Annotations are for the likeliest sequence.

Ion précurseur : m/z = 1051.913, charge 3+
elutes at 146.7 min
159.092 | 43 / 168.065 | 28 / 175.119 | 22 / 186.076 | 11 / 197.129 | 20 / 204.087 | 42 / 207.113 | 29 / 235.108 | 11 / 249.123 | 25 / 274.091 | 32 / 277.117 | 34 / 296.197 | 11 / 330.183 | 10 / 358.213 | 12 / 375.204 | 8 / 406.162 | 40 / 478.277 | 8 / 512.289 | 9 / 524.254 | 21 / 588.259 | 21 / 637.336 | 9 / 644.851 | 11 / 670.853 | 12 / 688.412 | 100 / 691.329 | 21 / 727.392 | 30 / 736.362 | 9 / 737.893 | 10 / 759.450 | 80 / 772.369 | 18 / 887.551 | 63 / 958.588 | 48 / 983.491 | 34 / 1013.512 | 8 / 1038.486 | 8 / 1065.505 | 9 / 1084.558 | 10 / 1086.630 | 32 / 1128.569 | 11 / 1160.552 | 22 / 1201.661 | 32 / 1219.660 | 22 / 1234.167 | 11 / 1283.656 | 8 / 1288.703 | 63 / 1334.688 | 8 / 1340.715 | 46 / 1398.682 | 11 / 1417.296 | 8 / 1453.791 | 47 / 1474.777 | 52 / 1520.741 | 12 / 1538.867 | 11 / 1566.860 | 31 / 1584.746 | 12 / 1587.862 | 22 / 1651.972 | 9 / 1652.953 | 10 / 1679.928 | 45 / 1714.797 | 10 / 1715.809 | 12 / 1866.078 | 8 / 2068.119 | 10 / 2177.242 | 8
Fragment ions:
ion	m/z
immonium W	159.092
y1	175.119
a2	207.113
b2	235.108
internal-PFL	358.213
y4	478.277
y12²⁺	644.851
b12²⁺	670.853
y6	688.412
b13²⁺	727.392
y13²⁺	737.893
y7	759.450
y8	887.551
y9	958.588
b9	983.491
y10	1086.630
y11	1201.661
y12	1288.703
b12	1340.715
b13	1453.791
y13	1474.777
a14	1538.867
b14	1566.860
y14	1587.862
b15	1679.928
b18	2068.119
Possible peptides: {"SFSSFSALRPFLIILWSDQAKAPLFVGR": "99%"}
Elemental formula: C151H229N37O37
Theoretical neutral mass: 3152.7175 Da
Bond coverage: 15 of 27
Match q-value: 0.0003
Precursor neutral mass: 3152.717 Da

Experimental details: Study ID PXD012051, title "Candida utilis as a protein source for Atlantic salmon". Organism: Salmo salar. Proteolysis was carried out with trypsin. Instrument: Q Exactive.